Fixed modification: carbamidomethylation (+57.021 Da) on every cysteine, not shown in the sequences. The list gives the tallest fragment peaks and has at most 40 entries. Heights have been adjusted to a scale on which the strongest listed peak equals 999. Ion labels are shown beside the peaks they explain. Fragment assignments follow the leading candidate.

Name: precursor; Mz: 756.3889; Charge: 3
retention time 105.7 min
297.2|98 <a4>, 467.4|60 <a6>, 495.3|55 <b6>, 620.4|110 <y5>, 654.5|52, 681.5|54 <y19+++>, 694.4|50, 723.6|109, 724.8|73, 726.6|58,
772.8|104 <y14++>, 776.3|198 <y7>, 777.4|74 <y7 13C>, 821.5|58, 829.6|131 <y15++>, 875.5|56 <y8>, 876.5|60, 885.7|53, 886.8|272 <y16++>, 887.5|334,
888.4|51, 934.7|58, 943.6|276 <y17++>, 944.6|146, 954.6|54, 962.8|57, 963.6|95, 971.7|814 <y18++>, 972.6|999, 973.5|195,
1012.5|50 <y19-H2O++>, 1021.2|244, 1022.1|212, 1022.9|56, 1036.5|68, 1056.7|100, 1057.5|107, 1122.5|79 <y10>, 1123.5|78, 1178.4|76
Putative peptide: GPAVGIDLGTTYSCVGVFQHGK[Label:2H(4)] (almost certain)
Mods: a SILAC label on K22
Elemental formula: C100H151[2H]4N27O31S
Monoisotopic mass: 2266.1354 Da
Precursor mass error: +4.2 ppm
Intensity explained: 41%
Bond coverage: 10 of 21
Protein match: Heat shock cognate 71 kDa protein (HSPA8, P11142)
Stretches of unproven order: G1-A3, G9-Y12, S13-C14, G16-V17, F18-K22

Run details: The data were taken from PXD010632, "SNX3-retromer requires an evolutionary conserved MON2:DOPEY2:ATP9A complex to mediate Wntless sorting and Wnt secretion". Organism(s): Homo sapiens. The protein sample was treated with trypsin for digestion. The instrument in this experiment was LTQ Orbitrap Velos; ions were fragmented by CID. Fragment m/z values are accurate only to about 0.5.